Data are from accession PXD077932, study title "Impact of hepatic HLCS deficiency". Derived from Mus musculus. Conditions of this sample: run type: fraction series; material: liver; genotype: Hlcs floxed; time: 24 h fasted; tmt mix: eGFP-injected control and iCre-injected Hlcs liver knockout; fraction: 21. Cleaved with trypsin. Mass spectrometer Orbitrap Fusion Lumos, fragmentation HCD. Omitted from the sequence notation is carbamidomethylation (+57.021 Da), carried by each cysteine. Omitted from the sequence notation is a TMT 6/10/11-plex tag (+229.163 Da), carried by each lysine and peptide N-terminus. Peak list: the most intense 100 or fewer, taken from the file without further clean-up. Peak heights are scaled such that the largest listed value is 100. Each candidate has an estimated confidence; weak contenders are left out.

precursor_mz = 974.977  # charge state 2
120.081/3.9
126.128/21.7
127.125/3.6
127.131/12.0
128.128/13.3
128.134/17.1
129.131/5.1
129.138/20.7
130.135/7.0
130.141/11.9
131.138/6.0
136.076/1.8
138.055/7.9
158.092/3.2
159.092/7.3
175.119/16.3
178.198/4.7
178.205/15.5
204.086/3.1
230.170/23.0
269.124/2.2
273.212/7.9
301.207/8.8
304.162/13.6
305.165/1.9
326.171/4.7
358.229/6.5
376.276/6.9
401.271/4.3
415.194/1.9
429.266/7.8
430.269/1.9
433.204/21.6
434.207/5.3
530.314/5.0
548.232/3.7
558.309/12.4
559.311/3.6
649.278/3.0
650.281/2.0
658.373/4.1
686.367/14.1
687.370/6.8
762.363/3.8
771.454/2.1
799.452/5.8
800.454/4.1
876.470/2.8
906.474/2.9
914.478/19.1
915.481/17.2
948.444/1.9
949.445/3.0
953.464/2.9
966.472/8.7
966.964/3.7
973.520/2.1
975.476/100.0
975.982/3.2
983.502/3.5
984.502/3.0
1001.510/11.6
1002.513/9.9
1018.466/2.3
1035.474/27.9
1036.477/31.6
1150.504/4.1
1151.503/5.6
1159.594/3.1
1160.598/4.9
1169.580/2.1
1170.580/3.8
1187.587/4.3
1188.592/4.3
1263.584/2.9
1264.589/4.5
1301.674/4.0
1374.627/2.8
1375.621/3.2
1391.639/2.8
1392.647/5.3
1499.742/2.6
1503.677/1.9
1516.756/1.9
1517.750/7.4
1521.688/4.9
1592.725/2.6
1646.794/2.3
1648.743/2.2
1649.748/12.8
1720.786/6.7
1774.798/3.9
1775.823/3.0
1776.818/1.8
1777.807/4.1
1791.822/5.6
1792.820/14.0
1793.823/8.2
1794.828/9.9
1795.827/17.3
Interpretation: AGAEQLDSWLTDEER - 99%
Calculated monoisotopic mass: 1947.9377 Da
Share of listed intensity explained: 61%
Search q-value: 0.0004
Precursor neutral mass: 1947.939 Da
Stretches of unproven order: none
Ions assigned:
y8 isotope 1036.48
y8 1035.47
whole tag 230.17
reporter 126.13
y3 433.20
reporter 129.14
b7 914.48
b7 isotope 915.48
reporter 128.13
y1 175.12
b5 686.37
y2 304.16
reporter 128.13
b4 558.31
reporter 127.13
reporter 130.14
b8 1001.51
b8 isotope 1002.51
b1 301.21
a1 273.21
b3 429.27
imm(W) 159.09
reporter 130.14
b5 isotope 687.37
b2 358.23
reporter 131.14
b6 799.45
y9 isotope 1151.50
y3 isotope 434.21
reporter 129.13
a4 530.31
a3 401.27
b9 isotope 1188.59
b9 1187.59
a5 658.37
y9 1150.50
b6 isotope 800.45
y6 762.36
y4 548.23
reporter 127.13
b4 isotope 559.31
b8-H2O 983.50
y1-NH3 158.09
y11-NH3 isotope 1375.62
a9 1159.59
y5 649.28
b8-H2O isotope 984.50
y10 1263.58
y11-NH3 1374.63
y11 1391.64
y14 1648.74
b9-H2O 1169.58
a8 973.52
a6 771.45
y5 isotope 650.28
y3-H2O 415.19
y7 948.44
y2 isotope 305.17
b12 1516.76
b3 isotope 430.27